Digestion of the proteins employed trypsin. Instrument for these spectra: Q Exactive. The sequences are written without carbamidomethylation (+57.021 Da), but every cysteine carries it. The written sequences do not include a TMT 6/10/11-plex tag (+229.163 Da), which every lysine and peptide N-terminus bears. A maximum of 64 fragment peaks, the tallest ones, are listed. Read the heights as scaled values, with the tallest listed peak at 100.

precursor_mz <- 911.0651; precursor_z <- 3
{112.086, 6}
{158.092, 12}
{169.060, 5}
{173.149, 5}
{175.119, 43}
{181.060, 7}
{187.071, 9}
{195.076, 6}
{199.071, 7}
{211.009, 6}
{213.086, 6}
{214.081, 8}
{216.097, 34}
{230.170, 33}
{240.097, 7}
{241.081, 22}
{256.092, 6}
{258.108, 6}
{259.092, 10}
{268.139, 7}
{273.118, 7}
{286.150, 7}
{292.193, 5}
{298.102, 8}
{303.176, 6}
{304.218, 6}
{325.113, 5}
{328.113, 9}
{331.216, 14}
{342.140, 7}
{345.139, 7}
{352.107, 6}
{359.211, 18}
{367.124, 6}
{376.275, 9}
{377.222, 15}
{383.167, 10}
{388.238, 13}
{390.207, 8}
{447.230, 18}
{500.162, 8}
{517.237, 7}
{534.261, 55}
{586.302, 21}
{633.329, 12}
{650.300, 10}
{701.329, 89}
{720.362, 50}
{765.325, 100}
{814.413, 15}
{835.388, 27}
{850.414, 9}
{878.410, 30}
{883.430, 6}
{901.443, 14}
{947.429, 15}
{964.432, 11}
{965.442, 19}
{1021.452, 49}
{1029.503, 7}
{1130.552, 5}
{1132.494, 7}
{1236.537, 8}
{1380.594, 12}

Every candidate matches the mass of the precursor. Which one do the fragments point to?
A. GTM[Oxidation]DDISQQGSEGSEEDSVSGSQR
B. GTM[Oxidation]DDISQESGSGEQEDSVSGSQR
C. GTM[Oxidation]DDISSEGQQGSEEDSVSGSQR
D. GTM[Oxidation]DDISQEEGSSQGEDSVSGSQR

D

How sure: confident
Peak annotations: 112.086 [imm(R-NH3)]; 158.092 [y1-NH3]; 169.060 [int. EG-H2O]; 175.119 [y1]; 187.071 [int. EG]; 216.097 [int. SQ]; 230.170 [tag ion]; 240.097 [int. QE-H2O]; 241.081 [int. EE-H2O]; 258.108 [int. QE]; 259.092 [int. EE]; 273.118 [int. SQG]; 286.150 [y2-NH3]; 303.176 [y2]; 345.139 [int. SQE]; 388.238 [b2]; 390.207 [y3]; 447.230 [y4]; 517.237 [y5-NH3]; 534.261 [y5]; 586.302 [b4-CH4SO]; 633.329 [y6]; 650.300 [b4]; 701.329 [b5-CH4SO]; 720.362 [y7]; 765.325 [b5]; 814.413 [b6-CH4SO]; 835.388 [y8]; 850.414 [a6]; 878.410 [b6]; 901.443 [b7-CH4SO]; 947.429 [b7-H2O]; 964.432 [y9]; 965.442 [b7]; 1021.452 [y10]; 1029.503 [b8-CH4SO]; 1236.537 [y12]; 1380.594 [y14]